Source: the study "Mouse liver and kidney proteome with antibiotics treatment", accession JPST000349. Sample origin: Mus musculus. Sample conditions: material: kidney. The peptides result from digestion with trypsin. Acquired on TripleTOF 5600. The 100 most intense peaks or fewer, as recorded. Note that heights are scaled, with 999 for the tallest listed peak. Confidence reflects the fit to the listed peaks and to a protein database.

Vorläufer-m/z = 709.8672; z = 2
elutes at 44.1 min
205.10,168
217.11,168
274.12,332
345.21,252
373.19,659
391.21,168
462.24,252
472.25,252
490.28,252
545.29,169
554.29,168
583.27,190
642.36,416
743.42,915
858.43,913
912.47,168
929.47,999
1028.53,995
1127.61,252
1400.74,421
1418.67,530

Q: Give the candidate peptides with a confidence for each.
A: GFSVVADTPELQR
Est. probability: 99%

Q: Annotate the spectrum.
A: y5 at 642.36, y6 +T at 743.42, y7 +D at 858.43, y8 +A at 929.47, y9 +V at 1028.53, y10 +V at 1127.61, b2 +GF at 205.10, b3-H2O at 274.12, b4-H2O at 373.19, b5-H2O at 472.25